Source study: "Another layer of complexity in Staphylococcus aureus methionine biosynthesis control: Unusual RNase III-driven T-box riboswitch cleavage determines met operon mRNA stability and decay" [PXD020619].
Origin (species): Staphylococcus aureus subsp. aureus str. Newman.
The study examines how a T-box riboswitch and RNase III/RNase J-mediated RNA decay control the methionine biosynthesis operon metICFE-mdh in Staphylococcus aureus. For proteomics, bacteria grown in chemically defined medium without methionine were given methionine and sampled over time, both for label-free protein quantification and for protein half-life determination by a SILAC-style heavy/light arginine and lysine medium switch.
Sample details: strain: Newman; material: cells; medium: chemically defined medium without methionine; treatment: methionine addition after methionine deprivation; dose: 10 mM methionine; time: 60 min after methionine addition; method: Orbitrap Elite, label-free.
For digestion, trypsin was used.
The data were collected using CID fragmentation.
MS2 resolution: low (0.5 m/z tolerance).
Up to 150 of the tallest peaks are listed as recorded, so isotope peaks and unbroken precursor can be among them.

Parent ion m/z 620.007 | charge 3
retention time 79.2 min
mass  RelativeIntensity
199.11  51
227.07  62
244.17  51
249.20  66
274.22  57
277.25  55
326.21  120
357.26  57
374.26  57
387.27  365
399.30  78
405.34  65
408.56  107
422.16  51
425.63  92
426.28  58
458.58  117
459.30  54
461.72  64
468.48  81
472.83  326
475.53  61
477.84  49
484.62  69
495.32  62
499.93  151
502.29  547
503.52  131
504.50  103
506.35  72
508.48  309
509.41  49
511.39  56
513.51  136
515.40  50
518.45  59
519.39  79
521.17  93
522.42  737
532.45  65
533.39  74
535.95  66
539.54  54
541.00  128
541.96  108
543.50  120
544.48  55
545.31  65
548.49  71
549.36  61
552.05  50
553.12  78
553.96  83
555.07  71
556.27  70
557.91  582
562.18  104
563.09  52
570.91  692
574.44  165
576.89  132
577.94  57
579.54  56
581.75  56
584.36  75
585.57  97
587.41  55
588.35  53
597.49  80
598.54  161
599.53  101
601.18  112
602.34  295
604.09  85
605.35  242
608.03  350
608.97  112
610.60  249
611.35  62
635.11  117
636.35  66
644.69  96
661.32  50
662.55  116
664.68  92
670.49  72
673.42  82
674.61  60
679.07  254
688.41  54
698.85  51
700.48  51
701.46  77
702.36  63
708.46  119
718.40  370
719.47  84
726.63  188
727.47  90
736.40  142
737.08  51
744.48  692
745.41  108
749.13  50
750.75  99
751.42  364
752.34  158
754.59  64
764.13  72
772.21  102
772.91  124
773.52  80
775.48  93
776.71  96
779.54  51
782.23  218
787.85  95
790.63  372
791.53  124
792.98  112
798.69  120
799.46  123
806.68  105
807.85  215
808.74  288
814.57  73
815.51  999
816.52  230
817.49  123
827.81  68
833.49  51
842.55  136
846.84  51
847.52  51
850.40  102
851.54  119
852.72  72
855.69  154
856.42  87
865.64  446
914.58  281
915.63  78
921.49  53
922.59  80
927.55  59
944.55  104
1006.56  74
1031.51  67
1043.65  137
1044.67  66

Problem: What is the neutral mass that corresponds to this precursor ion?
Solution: It comes to 1856.999 Da, via (m/z − 1.00728) × 3.

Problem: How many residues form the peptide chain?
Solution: Number of residues: 16.

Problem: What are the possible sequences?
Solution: KNKAEFPEVAELDLVR, very strong, 99%

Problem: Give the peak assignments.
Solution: 274.22 [y2]; 387.27 [y3]; 502.29 [y4]; 744.48 [y6]; 914.58 [y8]; 570.91 [y10 2+]; 808.74 [y14 2+]; 865.64 [y15 2+]; 718.40 [b6]; 944.55 [b8]; 472.83 [b8 2+]; 557.91 [b10 2+]; 679.07 [b12 2+]; 736.40 [b13 2+]; 792.98 [b14 2+]; 842.55 [b15 2+]; 522.42 [y9 2+ or b9 2+]; 815.51 [y7 or b7]; 1043.65 [y9 or b9]; 719.47 [b6 isotope]; 745.41 [y6 isotope]; 915.63 [y8 isotope]

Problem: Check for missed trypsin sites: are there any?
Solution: Yes: after K1 and K3 (2 in all).

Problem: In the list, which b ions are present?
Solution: b6, b8, b10, b12, b13, b14 and b15.

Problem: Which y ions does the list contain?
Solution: y2, y3, y4, y6, y8, y10, y14 and y15.

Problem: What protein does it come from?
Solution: Probable glycine dehydrogenase (decarboxylating) subunit 2 (gcvPB, A6QH79), residues 43 to 58.